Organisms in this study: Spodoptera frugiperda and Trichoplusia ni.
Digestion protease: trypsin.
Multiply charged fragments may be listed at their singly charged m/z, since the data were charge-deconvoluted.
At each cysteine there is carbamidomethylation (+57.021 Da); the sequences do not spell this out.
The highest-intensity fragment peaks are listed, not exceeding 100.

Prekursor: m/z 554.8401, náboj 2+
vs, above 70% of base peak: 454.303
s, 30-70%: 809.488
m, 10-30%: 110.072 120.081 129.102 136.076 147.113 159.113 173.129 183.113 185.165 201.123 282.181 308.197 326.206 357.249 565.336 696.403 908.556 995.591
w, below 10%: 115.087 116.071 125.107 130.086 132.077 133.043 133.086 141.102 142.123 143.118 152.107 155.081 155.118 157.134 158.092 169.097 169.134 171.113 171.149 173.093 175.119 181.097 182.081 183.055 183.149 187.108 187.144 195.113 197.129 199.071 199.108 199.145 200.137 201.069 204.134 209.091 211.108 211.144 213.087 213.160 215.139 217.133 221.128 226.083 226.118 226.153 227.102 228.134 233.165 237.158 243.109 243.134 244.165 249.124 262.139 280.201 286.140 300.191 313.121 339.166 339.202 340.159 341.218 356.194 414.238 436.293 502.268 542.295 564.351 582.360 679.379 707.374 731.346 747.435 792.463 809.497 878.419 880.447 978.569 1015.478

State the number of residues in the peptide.
10 residues long.

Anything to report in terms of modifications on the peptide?
None to report.

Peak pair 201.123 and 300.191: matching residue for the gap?
The match is valine (V): gap 99.068, residue mass 99.068.

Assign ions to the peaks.
  129.102 y1-H2O
  130.086 y1-NH3
  147.113 y1
  159.113 internal-SV-CO
  169.097 internal-SV-H2O
  173.129 a2
  183.113 b2-H2O
  183.149 internal-PI-CO
  185.165 internal-VL-CO
  187.108 internal-SV
  195.113 internal-PP
  200.137 internal-LN-CO
  201.123 b2
  211.144 internal-PI
  213.160 internal-VL
  226.118 internal-QP
  228.134 internal-LN
  243.109 internal-NQ
  282.181 b3-H2O
  300.191 b3
  308.197 internal-PPI
  340.159 internal-NQP
  356.194 internal-LNQ
  357.249 y3
  414.238 internal-SVLN
  436.293 y4-H2O
  454.303 y4
  565.336 y5-NH3
  582.360 y5
  679.379 y6-NH3
  696.403 y6
  792.463 y7-NH3
  809.488 y7
  908.556 y8
  978.569 y9-NH3
  995.591 y9

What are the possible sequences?
ISVLNQPPIK (0.99)

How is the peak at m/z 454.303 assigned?
The annotation at m/z 454.303 is y4, which stands for the last 4 residues (PPIK), charge 1+.